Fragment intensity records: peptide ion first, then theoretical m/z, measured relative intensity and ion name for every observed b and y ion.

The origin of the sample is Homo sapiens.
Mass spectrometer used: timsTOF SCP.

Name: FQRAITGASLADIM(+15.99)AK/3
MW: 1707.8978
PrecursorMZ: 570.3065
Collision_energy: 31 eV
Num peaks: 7
387.72 93 b7++
664.33 100 y6
717.39 76 y14++
774.43 85 b7
777.42 59 y7
845.46 85 b8
864.45 71 y8

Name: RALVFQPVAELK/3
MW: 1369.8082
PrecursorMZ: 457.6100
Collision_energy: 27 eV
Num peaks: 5
440.30 78 b4
460.28 78 y4
559.34 63 y5
587.37 99 b5
656.40 100 y6

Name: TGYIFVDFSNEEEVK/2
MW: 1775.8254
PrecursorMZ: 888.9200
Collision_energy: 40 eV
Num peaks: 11
322.14 68 b3
435.22 50 b4
582.29 75 b5
633.31 32 y5
681.36 100 b6
747.35 44 y6
834.38 42 y7
981.45 44 y8
1030.49 20 b9
1096.48 77 y9
1195.55 42 y10

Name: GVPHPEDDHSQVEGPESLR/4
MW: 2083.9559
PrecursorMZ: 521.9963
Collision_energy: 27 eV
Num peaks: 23
329.68 100 y6++
375.24 44 y3
391.21 15 b4
492.71 64 b9++
504.28 56 y4
536.23 94 b10++
600.26 80 b11++
601.33 25 y5
619.81 36 y11++
649.79 56 b12++
658.35 62 y6
714.31 58 b13++
734.84 35 y13++
742.82 48 b14++
787.39 30 y7
791.35 18 b15++
799.36 22 y14++
847.36 34 b8
847.88 31 y15++
886.46 11 y8
984.42 28 b9
1101.55 33 y10
1199.51 38 b11

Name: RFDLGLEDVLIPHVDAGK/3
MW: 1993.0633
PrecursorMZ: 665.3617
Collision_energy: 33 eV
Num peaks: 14
362.19 100 y7++
390.20 36 y4
418.73 78 y8++
419.20 52 b3
473.74 53 b8++
589.31 58 b5
702.39 43 b6
703.39 70 y13++
723.38 82 y7
836.46 25 y8
946.46 26 b8
949.55 26 y9
1045.53 42 b9
1158.62 52 b10

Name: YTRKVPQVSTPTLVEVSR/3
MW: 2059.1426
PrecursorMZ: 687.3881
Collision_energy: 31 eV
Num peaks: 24
361.22 27 y3
402.23 22 y7++
437.25 52 b7++
450.76 47 y8++
486.78 38 b8++
490.26 7 y4
501.28 38 y9++
530.30 31 b9++
549.31 25 b4
580.82 100 b10++
589.33 31 y5
648.38 22 b5
702.41 20 y6
706.89 37 y13++
785.95 21 b14++
803.46 19 y7
873.49 18 b7
900.01 29 b16++
900.51 37 y8
1001.56 47 y9
1059.59 10 b9
1088.59 32 y10
1160.64 14 b10
1187.66 12 y11